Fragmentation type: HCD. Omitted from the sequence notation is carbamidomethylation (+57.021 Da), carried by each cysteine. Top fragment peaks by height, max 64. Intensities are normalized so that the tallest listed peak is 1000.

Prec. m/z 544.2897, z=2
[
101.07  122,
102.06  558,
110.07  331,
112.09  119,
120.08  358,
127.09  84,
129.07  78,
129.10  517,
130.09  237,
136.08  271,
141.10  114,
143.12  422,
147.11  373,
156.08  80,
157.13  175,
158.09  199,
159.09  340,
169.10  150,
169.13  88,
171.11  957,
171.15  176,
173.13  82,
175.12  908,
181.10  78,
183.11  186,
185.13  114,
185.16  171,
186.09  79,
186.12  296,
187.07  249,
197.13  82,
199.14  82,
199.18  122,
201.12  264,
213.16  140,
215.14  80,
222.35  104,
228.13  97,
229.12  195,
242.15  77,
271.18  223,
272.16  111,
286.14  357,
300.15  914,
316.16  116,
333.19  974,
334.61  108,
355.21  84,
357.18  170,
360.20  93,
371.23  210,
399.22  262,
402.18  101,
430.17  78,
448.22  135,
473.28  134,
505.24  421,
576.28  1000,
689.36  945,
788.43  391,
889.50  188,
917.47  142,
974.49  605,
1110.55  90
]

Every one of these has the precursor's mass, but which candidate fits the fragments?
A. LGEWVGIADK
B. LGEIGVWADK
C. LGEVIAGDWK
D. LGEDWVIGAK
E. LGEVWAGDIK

The answer is C.

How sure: 0.90
Peak labels:
m/z 101.07: internal AG-CO
m/z 102.06: imm. E
m/z 129.07: internal AG
m/z 129.10: y1-H2O
m/z 130.09: y1-NH3
m/z 143.12: a2
m/z 147.11: y1
m/z 157.13: internal IA-CO
m/z 159.09: imm. W
m/z 171.11: b2
m/z 185.13: internal IA
m/z 185.16: internal VI-CO
m/z 187.07: internal GE
m/z 201.12: internal EV-CO
m/z 213.16: internal VI
m/z 229.12: internal EV
m/z 242.15: internal IAG
m/z 272.16: a3
m/z 286.14: internal GEV
m/z 300.15: b3
m/z 316.16: y2-NH3
m/z 333.19: y2
m/z 357.18: internal IAGD
m/z 399.22: b4
m/z 430.17: internal AGDW
m/z 448.22: y3
m/z 505.24: y4
m/z 576.28: y5
m/z 689.36: y6
m/z 788.43: y7
m/z 917.47: y8
m/z 974.49: y9